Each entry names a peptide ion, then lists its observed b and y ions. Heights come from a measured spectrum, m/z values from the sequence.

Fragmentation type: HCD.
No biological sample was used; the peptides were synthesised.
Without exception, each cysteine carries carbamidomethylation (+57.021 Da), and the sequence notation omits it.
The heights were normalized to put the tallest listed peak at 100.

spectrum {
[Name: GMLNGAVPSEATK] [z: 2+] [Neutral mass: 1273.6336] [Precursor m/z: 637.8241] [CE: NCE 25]
#m/z;rel_int;ion
147.113;2;y1
189.069;15;b2
248.160;3;y2
302.153;11;b3
319.198;3;y3
416.196;5;b4
473.218;2;b5
487.251;2;y10^2+
543.793;8;y11^2+
632.325;100;y6
643.323;7;b7
731.393;35;y7
802.430;12;y8
859.452;35;y9
956.451;6;b10
973.495;35;y10
1086.579;5;y11
}

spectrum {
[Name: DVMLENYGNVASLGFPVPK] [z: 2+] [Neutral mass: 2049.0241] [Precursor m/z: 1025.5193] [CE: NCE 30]
#m/z;rel_int;ion
147.113;7;y1
215.103;58;b2
244.166;100;y2
346.143;72;b3
440.287;53;y4
459.227;13;b4
587.355;14;y5
588.270;6;b5
644.377;44;y6
702.313;4;b6
757.461;16;y7
844.493;26;y8
865.376;21;b7
915.530;42;y9
1014.598;7;y10
1128.641;17;y11
1135.509;13;b10
1185.663;56;y12
1206.546;4;b11
1348.726;28;y13
1462.769;24;y14
1591.812;17;y15
}

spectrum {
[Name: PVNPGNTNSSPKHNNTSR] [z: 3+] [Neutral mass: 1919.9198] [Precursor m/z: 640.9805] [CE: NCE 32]
#m/z;rel_int;ion
175.119;1;y1
197.128;21;b2
311.171;20;b3
364.675;3;y6^2+
477.242;5;y4
591.284;5;y5
621.303;3;y11^2+
671.827;5;y12^2+
728.343;10;y6
728.848;7;y13^2+
757.359;13;y14^2+
805.885;100;y15^2+
862.907;51;y16^2+
912.441;10;y17^2+
953.491;10;y8
1040.523;3;y9
1127.555;3;y10
1241.598;1;y11
}

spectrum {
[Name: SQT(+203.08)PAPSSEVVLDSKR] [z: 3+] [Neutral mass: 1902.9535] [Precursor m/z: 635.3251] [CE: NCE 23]
#m/z;rel_int;ion
175.119;1;y1
216.098;23;b2
390.246;5;y3
505.273;2;y4
608.830;11;y11^2+
618.357;2;y5
644.349;3;y12^2+
692.875;100;y13^2+
717.425;2;y6
816.494;1;y7
1216.653;12;y11
1384.743;12;y13
}

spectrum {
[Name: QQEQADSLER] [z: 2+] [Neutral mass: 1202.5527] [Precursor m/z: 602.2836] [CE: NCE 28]
#m/z;rel_int;ion
175.119;22;y1
257.124;19;b2
304.162;24;y2
386.167;20;b3
409.704;6;y7^2+
417.246;16;y3
474.225;5;y8^2+
504.278;58;y4
538.254;3;y9^2+
585.263;18;b5
619.305;86;y5
690.342;100;y6
818.400;47;y7
947.443;71;y8
1075.501;3;y9
}

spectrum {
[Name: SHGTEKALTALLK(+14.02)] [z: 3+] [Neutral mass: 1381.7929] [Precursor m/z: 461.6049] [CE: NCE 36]
#m/z;rel_int;ion
161.128;36;y1
225.098;92;b2
274.213;39;y2
282.120;14;b3
356.175;10;b7^2+
383.167;14;b4
387.297;24;y3
412.717;1;b8^2+
436.302;4;y8^2+
458.334;42;y4
512.210;19;b5
559.381;100;y5
579.858;8;y11^2+
640.305;8;b6
672.465;55;y6
711.342;8;b7
743.503;47;y7
871.598;8;y8
1000.640;3;y9
}

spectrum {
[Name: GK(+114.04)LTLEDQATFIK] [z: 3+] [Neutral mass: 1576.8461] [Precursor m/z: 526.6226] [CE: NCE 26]
#m/z;rel_int;ion
147.113;24;y1
257.653;8;b4^2+
260.197;16;y2
300.167;20;b2
314.195;6;b5^2+
354.208;10;y6^2+
378.716;6;b6^2+
407.265;31;y3
411.721;17;y7^2+
413.251;32;b3
436.230;15;b7^2+
476.243;7;y8^2+
508.313;52;y4
514.298;44;b4
579.350;100;y5
627.382;60;b5
639.851;7;y11^2+
707.409;41;y6
756.425;32;b6
822.436;87;y7
871.452;17;b7
951.478;39;y8
999.511;7;b8
}

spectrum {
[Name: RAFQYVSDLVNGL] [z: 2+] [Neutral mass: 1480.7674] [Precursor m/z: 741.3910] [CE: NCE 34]
#m/z;rel_int;ion
132.102;4;y1
189.123;11;y2
303.166;11;y3
375.214;2;b3
383.206;10;b6^2+
426.722;3;b7^2+
484.235;3;b8^2+
503.272;15;b4
666.336;25;b5
675.844;6;b12^2+
765.404;16;b6
852.436;6;b7
967.463;100;b8
1080.547;48;b9
1179.616;25;b10
1293.659;3;b11
1350.680;2;b12
}

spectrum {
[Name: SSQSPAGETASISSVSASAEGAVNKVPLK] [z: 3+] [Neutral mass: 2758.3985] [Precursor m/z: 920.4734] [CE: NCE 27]
#m/z;rel_int;ion
147.113;3;y1
175.071;4;b2
303.130;12;b3
357.250;24;y3
390.162;33;b4
456.318;1;y4
487.215;3;b5
558.252;4;b6
615.273;1;b7
685.886;1;y14^2+
698.456;3;y6
744.316;3;b8
778.936;3;y16^2+
797.524;1;y7
822.452;7;y17^2+
878.994;4;y18^2+
922.510;12;y19^2+
925.583;5;y9
958.028;12;y20^2+
1008.552;24;y21^2+
1054.625;4;y10
1073.073;8;y22^2+
1101.584;24;y23^2+
1116.517;1;b12
1125.663;3;y11
1137.103;11;y24^2+
1185.629;100;y25^2+
1202.085;1;b26^2+
1212.695;4;y12
1229.145;35;y26^2+
1283.732;3;y13
1370.764;5;y14
1643.896;4;y17
}